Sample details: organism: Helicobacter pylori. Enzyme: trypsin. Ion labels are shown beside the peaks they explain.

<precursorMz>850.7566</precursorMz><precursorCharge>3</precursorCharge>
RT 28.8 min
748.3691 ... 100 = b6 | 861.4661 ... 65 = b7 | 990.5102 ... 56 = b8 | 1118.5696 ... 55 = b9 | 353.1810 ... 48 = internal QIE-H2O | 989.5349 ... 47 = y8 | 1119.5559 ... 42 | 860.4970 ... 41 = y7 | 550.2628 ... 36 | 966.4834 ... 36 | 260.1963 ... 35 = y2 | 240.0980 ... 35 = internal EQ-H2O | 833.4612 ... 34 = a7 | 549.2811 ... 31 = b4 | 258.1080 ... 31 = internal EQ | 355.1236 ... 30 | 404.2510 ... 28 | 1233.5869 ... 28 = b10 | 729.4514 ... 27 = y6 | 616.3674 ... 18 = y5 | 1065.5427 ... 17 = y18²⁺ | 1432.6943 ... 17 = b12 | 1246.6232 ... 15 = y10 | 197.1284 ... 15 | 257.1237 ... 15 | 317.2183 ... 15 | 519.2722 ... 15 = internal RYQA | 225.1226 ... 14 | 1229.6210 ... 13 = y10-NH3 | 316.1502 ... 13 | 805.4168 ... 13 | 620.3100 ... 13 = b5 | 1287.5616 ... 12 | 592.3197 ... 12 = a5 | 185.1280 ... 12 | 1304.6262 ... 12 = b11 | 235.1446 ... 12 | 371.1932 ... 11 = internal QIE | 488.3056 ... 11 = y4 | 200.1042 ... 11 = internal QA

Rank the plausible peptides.
* TRYQAQIEQDAQEEMIQEVLK (99%)

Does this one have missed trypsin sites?
After R2; 1 in total.

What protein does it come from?
Trigger factor (tig, P56420, Helicobacter pylori), residues 56 to 76.

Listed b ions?
b4, b5, b6, b7, b8, b9, b10, b11 and b12.